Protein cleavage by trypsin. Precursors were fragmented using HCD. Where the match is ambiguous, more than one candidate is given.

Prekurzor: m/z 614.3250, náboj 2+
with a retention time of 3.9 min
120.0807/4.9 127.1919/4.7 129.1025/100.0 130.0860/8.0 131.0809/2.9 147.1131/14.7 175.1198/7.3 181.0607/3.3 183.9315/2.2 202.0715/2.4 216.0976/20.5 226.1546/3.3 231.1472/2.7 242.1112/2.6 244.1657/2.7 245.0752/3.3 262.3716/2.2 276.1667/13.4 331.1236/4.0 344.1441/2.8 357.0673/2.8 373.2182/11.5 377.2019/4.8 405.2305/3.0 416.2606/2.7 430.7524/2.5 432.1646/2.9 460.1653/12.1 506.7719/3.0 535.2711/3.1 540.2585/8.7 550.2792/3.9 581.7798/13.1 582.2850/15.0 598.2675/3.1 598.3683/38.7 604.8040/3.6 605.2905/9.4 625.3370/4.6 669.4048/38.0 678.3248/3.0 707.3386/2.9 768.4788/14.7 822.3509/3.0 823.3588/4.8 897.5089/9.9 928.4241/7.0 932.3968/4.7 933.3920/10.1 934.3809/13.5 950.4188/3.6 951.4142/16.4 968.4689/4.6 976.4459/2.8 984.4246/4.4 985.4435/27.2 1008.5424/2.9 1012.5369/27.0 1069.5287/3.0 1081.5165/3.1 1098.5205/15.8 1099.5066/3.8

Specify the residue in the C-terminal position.
Arginine, written R.

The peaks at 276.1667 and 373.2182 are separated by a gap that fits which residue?
Observed difference: 97.0515. Matching residue: proline (P). Residue mass: 97.0528.

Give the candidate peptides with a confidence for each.
SQDEVAPKPTR
Reliability: 90%

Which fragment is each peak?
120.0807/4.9 [n/a] 127.1919/4.7 [n/a] 129.1025/100.0 [n/a] 130.0860/8.0 [n/a] 131.0809/2.9 [n/a] 147.1131/14.7 [n/a] 175.1198/7.3 [y1] 181.0607/3.3 [n/a] 183.9315/2.2 [n/a] 202.0715/2.4 [n/a] 216.0976/20.5 [b2] 226.1546/3.3 [n/a] 231.1472/2.7 [n/a] 242.1112/2.6 [n/a] 244.1657/2.7 [n/a] 245.0752/3.3 [n/a] 262.3716/2.2 [n/a] 276.1667/13.4 [y2] 331.1236/4.0 [b3] 344.1441/2.8 [int DEV] 357.0673/2.8 [n/a] 373.2182/11.5 [y3] 377.2019/4.8 [n/a] 405.2305/3.0 [n/a] 416.2606/2.7 [n/a] 430.7524/2.5 [n/a] 432.1646/2.9 [n/a] 460.1653/12.1 [b4] 506.7719/3.0 [y9^2] 535.2711/3.1 [n/a] 540.2585/8.7 [n/a] 550.2792/3.9 [n/a] 581.7798/13.1 [n/a] 582.2850/15.0 [n/a] 598.2675/3.1 [n/a] 598.3683/38.7 [y5] 604.8040/3.6 [n/a] 605.2905/9.4 [n/a] 625.3370/4.6 [n/a] 669.4048/38.0 [y6] 678.3248/3.0 [n/a] 707.3386/2.9 [n/a] 768.4788/14.7 [y7] 822.3509/3.0 [n/a] 823.3588/4.8 [n/a] 897.5089/9.9 [y8] 928.4241/7.0 [n/a] 932.3968/4.7 [n/a] 933.3920/10.1 [n/a] 934.3809/13.5 [n/a] 950.4188/3.6 [n/a] 951.4142/16.4 [n/a] 968.4689/4.6 [n/a] 976.4459/2.8 [n/a] 984.4246/4.4 [n/a] 985.4435/27.2 [n/a] 1008.5424/2.9 [n/a] 1012.5369/27.0 [y9] 1069.5287/3.0 [n/a] 1081.5165/3.1 [n/a] 1098.5205/15.8 [n/a] 1099.5066/3.8 [n/a]

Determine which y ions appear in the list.
y1, y2, y3, y5, y6, y7, y8 and y9.

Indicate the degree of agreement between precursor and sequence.
We calculate m/z 614.3200, so the error is +8.1 ppm.